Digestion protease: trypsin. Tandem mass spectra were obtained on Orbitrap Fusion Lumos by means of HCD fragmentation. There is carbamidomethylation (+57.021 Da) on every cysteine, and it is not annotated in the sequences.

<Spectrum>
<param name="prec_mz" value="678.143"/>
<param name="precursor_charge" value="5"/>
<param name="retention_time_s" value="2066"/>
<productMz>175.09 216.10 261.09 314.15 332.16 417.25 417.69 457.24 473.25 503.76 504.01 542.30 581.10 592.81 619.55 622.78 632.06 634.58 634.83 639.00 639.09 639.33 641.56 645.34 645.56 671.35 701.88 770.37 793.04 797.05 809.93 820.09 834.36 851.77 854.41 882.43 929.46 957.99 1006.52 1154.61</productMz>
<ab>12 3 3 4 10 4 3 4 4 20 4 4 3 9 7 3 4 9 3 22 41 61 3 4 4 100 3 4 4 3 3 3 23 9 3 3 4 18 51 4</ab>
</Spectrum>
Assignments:
216.10,int(SQ)
314.15,int(PSF-H2O)
332.16,int(PSF)
417.69,b7²⁺
457.24,int(KQEA)
473.25,y7²⁺
542.30,int(PPSFL)
622.78,b11-H2O²⁺
639.00,y16³⁺
645.34,y10²⁺
671.35,y17³⁺
701.88,y11²⁺
770.37,b7-CH4SO
834.36,b7
851.77,y22³⁺
957.99,y16²⁺
1006.52,y17²⁺
Interpretation: TEM(ox)KQEAPPSFLPPEASQLKTDRPQFQNR (low)
Measured neutral mass: 3385.679 Da